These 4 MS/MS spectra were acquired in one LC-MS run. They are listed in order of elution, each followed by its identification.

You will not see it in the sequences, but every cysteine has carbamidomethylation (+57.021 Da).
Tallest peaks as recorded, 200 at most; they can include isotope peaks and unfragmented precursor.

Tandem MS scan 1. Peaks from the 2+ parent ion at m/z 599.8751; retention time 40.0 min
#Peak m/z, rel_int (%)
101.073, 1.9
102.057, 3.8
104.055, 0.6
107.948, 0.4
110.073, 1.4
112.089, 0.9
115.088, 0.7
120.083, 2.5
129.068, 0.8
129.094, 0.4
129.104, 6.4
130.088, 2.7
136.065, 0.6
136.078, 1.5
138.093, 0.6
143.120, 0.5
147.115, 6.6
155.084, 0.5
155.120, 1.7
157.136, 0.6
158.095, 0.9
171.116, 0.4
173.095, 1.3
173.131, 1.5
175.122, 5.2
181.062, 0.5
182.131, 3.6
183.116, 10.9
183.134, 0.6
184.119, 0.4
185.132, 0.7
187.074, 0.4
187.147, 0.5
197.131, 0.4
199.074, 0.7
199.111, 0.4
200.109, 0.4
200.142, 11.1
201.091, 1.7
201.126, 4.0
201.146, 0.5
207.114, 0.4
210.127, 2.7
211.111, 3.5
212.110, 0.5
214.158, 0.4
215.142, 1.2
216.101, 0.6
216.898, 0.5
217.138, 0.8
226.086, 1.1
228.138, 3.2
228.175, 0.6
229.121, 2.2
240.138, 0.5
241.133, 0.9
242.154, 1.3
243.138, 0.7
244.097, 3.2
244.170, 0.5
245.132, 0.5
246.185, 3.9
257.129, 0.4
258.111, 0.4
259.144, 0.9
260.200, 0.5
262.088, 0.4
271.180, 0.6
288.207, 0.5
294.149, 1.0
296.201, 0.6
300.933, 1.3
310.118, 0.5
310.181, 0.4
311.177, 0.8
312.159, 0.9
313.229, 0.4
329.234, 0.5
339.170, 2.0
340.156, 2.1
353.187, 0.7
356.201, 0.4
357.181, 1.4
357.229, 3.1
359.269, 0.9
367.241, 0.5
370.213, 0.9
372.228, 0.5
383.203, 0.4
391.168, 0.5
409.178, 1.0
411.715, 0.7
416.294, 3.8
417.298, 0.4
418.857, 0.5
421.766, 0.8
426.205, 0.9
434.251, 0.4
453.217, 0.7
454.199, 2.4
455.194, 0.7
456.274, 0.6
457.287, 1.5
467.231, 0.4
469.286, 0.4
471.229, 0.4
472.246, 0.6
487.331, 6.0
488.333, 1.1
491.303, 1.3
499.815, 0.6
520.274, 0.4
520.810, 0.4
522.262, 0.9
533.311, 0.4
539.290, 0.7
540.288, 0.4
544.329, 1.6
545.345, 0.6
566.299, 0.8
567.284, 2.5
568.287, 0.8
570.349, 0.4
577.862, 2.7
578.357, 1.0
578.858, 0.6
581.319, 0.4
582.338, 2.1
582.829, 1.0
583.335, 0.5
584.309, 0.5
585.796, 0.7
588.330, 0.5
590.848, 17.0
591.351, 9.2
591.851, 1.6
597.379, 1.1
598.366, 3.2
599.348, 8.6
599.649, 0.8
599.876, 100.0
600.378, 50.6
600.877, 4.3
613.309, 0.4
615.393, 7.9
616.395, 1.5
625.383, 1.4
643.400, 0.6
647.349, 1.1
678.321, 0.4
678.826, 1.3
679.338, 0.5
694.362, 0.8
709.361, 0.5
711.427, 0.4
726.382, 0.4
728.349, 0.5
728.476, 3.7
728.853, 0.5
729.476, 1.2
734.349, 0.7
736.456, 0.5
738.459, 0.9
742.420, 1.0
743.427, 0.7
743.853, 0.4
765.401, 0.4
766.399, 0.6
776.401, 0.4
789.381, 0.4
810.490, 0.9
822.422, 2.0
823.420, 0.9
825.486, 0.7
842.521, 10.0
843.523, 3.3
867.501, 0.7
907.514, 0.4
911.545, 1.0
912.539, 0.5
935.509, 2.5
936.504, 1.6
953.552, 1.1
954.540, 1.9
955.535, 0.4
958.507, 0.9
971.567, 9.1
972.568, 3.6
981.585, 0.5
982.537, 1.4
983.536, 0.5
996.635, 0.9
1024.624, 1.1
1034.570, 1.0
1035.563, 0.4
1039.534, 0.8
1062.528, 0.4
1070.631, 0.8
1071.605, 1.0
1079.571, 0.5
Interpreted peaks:
| m/z | ion |
|---|---|
| 175.122 | y1 |
| 288.207 | y2 |
| 545.345 | y5 |
| 842.521 | y8 |
| 421.766 | y8^2 |
| 499.815 | y9^2 |
| 201.126 | b2 |
| 357.229 | b3 |
| 711.427 | b7 |
| 810.490 | b8 |
| 911.545 | b9 |
| 456.274 | b9^2 |
| 1024.624 | b10 |
| 158.095 | y1-NH3 |
| 271.180 | y2-NH3 |
| 372.228 | y3-NH3 |
| 825.486 | y8-NH3 |
| 491.303 | y9-NH3^2 |
| 183.116 | b2-H2O |
| 173.131 | a2 |
| 329.234 | a3 |
| 996.635 | a10 |
| 599.876 | prec^2 |
| 112.089 | imm R-NH3 |
| 184.119 | b2-H2O M+1 |
| 600.378 | prec^2 M+1 |
| 600.877 | prec^2 M+2 |
| 843.523 | y8 M+1 |
Best hit: VTRPSLGVTLR (95%)
Organism: Brochothrix thermosphacta

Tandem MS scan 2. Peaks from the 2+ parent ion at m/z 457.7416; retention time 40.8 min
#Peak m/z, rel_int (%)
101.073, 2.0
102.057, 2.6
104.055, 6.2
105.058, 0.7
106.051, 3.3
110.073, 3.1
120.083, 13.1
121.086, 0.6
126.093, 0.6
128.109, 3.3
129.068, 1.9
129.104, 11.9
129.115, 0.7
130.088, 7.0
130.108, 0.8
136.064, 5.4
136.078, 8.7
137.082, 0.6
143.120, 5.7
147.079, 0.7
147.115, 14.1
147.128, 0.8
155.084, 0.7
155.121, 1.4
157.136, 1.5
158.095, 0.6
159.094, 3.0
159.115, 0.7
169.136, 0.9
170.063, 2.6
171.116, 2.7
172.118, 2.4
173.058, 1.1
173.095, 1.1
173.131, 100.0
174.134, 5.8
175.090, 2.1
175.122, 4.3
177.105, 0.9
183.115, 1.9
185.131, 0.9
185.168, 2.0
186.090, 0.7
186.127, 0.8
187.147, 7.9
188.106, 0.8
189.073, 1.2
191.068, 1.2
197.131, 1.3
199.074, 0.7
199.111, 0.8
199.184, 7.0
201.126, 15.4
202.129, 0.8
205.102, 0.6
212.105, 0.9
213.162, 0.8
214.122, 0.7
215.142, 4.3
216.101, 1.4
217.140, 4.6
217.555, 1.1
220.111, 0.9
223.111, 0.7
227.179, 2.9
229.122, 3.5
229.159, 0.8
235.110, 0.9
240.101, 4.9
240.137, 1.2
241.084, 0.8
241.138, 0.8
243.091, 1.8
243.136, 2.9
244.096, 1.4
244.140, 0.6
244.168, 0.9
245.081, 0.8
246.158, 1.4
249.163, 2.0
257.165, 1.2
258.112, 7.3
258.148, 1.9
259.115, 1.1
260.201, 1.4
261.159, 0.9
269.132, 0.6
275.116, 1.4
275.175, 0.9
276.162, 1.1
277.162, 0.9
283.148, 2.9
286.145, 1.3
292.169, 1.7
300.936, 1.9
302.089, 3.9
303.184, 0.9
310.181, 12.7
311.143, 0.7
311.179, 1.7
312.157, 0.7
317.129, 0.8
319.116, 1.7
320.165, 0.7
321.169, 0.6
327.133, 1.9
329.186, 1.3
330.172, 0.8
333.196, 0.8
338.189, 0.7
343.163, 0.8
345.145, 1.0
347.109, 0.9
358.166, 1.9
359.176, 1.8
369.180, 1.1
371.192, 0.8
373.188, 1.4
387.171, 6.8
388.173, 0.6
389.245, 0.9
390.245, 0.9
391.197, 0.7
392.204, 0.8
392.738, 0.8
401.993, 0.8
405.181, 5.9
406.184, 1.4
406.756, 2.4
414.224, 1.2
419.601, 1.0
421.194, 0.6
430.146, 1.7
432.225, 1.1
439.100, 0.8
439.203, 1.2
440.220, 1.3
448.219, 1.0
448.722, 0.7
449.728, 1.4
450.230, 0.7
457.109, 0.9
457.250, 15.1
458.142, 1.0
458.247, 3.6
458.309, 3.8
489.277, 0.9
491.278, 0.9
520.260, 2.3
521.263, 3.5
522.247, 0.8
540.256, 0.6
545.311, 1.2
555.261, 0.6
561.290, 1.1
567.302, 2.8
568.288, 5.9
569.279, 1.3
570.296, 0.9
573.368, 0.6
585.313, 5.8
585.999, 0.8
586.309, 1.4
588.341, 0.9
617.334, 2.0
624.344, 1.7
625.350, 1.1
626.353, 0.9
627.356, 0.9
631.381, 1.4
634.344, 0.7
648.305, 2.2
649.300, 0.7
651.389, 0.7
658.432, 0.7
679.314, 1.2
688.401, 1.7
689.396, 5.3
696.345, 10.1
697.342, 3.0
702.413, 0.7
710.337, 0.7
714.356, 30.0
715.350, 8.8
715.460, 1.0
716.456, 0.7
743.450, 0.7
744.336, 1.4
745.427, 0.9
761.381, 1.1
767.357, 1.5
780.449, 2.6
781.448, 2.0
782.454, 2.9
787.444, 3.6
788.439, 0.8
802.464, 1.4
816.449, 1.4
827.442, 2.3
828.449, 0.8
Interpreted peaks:
| m/z | ion |
|---|---|
| 147.115 | y1 |
| 310.181 | y2 |
| 585.313 | y4 |
| 714.356 | y5 |
| 827.442 | y6 |
| 414.224 | y6^2 |
| 201.126 | b2 |
| 330.172 | b3 |
| 129.104 | y1-H2O |
| 130.088 | y1-NH3 |
| 292.169 | y2-H2O |
| 567.302 | y4-H2O |
| 568.288 | y4-NH3 |
| 696.345 | y5-H2O |
| 183.115 | b2-H2O |
| 312.157 | b3-H2O |
| 440.220 | b4-H2O |
| 173.131 | a2 |
| 215.142 | internal-LE-CO |
| 240.101 | internal-EQ-H2O |
| 243.136 | internal-LE |
| 258.112 | internal-EQ |
| 283.148 | internal-FY-CO |
| 311.143 | internal-FY |
| 387.171 | internal-EQF-H2O |
| 405.181 | internal-EQF |
| 439.203 | internal-QFY |
| 101.073 | imm Q |
| 102.057 | imm E |
| 120.083 | imm F |
| 136.078 | imm Y |
| 121.086 | imm F M+1 |
| 130.108 | y1-H2O M+1 |
| 137.082 | imm Y M+1 |
| 174.134 | a2 M+1 |
| 202.129 | b2 M+1 |
| 244.140 | internal-LE M+1 |
| 259.115 | internal-EQ M+1 |
| 388.173 | internal-EQF-H2O M+1 |
| 406.184 | internal-EQF M+1 |
| 697.342 | y5-H2O M+1 |
| 828.449 | y6 M+1 |
Best hit: SLEQFYK (95%)
Organism: Brochothrix thermosphacta

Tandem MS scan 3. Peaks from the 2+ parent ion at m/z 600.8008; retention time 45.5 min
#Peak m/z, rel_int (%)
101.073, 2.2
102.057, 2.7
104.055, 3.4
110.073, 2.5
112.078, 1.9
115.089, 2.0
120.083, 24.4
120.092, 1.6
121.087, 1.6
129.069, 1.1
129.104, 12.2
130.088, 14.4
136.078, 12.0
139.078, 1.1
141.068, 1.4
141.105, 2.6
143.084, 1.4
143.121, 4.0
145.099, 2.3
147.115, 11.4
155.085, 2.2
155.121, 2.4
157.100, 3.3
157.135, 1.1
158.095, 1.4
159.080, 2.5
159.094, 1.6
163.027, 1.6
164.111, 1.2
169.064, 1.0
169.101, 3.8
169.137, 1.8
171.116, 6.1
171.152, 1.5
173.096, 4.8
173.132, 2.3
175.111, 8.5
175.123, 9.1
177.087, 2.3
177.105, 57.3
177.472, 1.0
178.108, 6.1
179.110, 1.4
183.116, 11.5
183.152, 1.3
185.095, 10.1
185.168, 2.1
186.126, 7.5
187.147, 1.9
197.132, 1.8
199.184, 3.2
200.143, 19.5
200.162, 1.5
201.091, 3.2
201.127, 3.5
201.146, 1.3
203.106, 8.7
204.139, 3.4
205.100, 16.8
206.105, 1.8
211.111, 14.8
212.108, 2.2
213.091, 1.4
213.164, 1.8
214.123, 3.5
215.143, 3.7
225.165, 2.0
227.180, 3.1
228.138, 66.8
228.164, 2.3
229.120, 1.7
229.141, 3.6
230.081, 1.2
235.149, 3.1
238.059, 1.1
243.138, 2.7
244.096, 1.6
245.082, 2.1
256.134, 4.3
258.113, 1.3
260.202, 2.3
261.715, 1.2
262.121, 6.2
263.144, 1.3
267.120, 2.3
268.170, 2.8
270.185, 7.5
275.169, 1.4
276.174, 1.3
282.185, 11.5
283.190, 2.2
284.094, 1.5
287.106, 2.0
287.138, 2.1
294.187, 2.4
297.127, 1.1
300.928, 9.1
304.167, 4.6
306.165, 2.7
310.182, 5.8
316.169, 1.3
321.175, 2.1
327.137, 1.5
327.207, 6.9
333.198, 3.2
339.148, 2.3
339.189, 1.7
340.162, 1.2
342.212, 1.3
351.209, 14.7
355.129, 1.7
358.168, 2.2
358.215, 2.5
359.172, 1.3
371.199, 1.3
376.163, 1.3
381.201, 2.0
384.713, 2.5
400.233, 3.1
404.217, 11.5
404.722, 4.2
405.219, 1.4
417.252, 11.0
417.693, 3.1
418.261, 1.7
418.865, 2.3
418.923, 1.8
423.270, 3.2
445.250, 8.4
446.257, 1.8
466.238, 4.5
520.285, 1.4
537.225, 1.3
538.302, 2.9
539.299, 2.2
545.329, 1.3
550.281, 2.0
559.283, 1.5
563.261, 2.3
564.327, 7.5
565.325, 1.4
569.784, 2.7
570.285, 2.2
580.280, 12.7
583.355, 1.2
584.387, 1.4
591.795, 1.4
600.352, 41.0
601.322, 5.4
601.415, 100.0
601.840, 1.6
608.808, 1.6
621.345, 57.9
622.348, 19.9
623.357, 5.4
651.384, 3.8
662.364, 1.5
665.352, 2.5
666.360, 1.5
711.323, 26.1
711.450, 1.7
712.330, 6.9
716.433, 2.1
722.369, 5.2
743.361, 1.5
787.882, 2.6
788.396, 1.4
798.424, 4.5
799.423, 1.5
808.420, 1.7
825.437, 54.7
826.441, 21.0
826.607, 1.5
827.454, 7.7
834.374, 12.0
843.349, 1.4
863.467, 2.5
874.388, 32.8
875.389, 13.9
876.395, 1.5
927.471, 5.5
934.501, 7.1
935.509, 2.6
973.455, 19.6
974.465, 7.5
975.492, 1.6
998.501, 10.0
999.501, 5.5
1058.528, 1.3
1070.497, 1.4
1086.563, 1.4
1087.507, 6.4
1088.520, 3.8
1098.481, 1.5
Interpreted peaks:
| m/z | ion |
|---|---|
| 147.115 | y1 |
| 294.187 | y2 |
| 351.209 | y3 |
| 466.238 | y4 |
| 580.280 | y5 |
| 711.323 | y6 |
| 874.388 | y7 |
| 973.455 | y8 |
| 1087.507 | y9 |
| 228.138 | b2 |
| 327.207 | b3 |
| 129.104 | y1-H2O |
| 130.088 | y1-NH3 |
| 276.174 | y2-H2O |
| 333.198 | y3-H2O |
| 563.261 | y5-NH3 |
| 211.111 | b2-NH3 |
| 310.182 | b3-NH3 |
| 200.143 | a2 |
| 591.795 | prec-H2O^2 |
| 104.055 | imm M |
| 120.083 | imm F |
| 136.078 | imm Y |
| 121.087 | imm F M+1 |
| 229.141 | b2 M+1 |
| 712.330 | y6 M+1 |
| 875.389 | y7 M+1 |
| 876.395 | y7 M+2 |
| 974.465 | y8 M+1 |
Best hit: LNVYMNDGFK (99%)
Organism: Brochothrix thermosphacta

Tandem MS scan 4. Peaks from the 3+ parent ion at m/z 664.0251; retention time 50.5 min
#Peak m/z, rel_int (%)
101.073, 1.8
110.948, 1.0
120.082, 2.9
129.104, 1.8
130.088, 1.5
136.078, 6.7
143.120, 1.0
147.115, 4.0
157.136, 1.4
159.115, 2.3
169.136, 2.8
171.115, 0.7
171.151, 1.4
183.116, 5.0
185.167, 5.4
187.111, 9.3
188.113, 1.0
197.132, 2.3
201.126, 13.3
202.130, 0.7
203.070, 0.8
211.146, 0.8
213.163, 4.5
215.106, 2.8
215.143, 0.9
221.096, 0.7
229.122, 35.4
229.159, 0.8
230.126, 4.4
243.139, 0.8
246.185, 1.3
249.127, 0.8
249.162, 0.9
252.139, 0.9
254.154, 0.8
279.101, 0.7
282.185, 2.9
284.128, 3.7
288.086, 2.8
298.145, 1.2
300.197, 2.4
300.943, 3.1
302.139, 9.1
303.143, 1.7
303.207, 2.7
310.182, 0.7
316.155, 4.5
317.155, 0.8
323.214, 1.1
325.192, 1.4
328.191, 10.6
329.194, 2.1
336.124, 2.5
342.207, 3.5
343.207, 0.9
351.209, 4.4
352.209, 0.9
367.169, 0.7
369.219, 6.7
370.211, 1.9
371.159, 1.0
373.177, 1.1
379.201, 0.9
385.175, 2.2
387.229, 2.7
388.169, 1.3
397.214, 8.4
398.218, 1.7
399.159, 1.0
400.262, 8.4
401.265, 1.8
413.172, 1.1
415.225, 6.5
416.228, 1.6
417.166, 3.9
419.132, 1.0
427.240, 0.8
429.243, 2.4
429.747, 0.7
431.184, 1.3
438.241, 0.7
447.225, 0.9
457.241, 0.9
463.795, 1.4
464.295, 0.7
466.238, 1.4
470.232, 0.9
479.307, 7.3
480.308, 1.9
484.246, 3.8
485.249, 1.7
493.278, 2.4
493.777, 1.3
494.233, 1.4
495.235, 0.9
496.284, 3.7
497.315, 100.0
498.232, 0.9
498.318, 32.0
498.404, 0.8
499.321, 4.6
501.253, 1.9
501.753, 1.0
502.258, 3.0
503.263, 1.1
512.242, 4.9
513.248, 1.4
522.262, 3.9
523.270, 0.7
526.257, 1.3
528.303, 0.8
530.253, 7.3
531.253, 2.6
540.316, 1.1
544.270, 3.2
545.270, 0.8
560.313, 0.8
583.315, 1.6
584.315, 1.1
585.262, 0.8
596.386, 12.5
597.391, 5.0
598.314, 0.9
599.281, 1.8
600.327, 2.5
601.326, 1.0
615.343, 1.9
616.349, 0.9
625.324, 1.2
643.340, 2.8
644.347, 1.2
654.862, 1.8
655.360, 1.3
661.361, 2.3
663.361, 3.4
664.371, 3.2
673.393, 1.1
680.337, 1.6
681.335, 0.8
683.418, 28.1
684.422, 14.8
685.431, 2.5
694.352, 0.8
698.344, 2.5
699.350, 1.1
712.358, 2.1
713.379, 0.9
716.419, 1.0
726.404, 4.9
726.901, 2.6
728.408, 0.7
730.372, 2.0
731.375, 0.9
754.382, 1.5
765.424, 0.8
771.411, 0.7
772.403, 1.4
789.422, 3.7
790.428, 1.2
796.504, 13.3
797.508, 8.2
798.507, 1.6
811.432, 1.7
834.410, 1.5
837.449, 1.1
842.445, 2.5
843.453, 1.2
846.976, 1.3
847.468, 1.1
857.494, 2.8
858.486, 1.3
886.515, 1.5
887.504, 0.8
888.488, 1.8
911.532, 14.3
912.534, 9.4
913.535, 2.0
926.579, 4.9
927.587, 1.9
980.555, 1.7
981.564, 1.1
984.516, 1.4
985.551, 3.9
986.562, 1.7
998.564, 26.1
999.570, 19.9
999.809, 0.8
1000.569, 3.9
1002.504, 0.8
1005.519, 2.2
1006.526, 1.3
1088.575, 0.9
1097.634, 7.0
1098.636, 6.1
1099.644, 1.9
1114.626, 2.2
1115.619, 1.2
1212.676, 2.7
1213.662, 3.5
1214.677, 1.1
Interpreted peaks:
| m/z | ion |
|---|---|
| 147.115 | y1 |
| 447.225 | y4 |
| 560.313 | y5 |
| 661.361 | y6 |
| 789.422 | y7 |
| 888.488 | y8 |
| 985.551 | y9 |
| 493.278 | y9^2 |
| 388.169 | b3 |
| 501.253 | b4 |
| 600.327 | b5 |
| 842.445 | b7 |
| 1005.519 | b8 |
| 129.104 | y1-H2O |
| 130.088 | y1-NH3 |
| 316.155 | y3-NH3 |
| 771.411 | y7-H2O |
| 772.403 | y7-NH3 |
| 101.073 | imm Q |
| 136.078 | imm Y |
| 317.155 | y3-NH3 M+1 |
| 493.777 | y9^2 M+1 |
| 601.326 | b5 M+1 |
| 790.428 | y7 M+1 |
| 843.453 | b7 M+1 |
| 986.562 | y9 M+1 |
| 1006.526 | b8 M+1 |
Best hit: SYHLVIEYPVQTINGEK (90%)
Organism: Brochothrix thermosphacta
Probable second peptide in the scan: LDVSDLSVPPGVK [z=2] - b2 229.122, y2 246.185, y3 303.207, b3 328.191, y4 400.262, b4 415.225, y5 497.315, b5 530.253, y6 596.386, b6 643.340, y7 683.418, b7 730.372, y8 796.504, y9 911.532, y10 998.564, y11 1097.634

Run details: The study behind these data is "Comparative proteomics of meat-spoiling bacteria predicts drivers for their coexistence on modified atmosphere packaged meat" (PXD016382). Recorded for this sample: material: bacterial cells; medium: meat simulation medium; time: exponential growth phase. Peptides were produced with trypsin as the protease. Instrument: Q Exactive HF-X, HCD.